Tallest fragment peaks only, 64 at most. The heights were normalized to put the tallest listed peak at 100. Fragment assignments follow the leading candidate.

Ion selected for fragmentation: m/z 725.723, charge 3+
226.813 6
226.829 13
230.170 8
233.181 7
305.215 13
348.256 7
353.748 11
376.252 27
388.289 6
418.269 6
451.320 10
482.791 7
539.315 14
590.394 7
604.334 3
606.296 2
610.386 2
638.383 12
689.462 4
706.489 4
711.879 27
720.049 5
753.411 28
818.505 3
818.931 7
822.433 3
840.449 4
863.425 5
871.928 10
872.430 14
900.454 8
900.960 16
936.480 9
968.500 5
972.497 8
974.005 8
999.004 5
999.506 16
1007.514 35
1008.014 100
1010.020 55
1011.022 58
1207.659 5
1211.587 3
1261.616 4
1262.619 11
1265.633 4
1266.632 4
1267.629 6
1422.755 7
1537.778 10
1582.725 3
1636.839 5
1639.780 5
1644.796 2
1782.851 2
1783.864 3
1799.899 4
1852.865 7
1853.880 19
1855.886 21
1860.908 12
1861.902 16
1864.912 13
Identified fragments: y(1)+ +K[+304.2071] at 451.32, y(3)+ +VR at 706.49, y(3)++ at 353.75, y(4)++ +E at 418.27, y(5)++ +E at 482.79, y(7)+ +NE at 1207.66, y(7)++ at 604.33, y(9)+ +SQ at 1422.76, y(9)++ at 711.88, y(10)+ +D at 1537.78, y(11)+ +V at 1636.84, y(11)++ at 818.93, y(12)+ +Y at 1799.90, y(12)++ at 900.45, b(1)+ +[+304.2071]-A at 376.25, b(2)+ +Y at 539.32, b(3)+ +V at 638.38, b(4)+ +D at 753.41, b(5)+ +S at 840.45, b(6)+ +Q at 968.50, b(8)+ +NE at 1211.59, y(2)-NH3+ at 590.39, y(3)-NH3+ at 689.46, y(4)-NH3+ at 818.51, b(5)-H2O+ at 822.43, a(1)+ at 348.26, a(3)+ at 610.39, prec-NH3+++ at 720.05, tag ion at 305.22, y(12)++ iso1 at 900.96
Possible identities:
#1 [+304.2071]-AYVDSQNEEEVRK[+304.2071] [0.99]
PTMs: a TMTpro tag on the N-terminus and a TMTpro tag on K13; Monoisotopic mass: 2174.1465 Da; Explained intensity: 35%; Bonds covered: 10 of 12; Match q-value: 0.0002; Protein match: Glutamine--tRNA ligase (glnS, Q6MN89); Residues: 129-141; Residues whose order the peaks leave open: N7-E8, V11-R12

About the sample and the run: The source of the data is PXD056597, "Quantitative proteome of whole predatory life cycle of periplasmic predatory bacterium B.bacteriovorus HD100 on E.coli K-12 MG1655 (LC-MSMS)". The sample was prepared from Bdellovibrio bacteriovorus HD100. Recorded for this sample: strain: HD100 and K-12 MG1655; material: cell pellet; genotype: wild type; medium: Ca/HEPES buffer. Protease: trypsin. The data come from Orbitrap Fusion Lumos.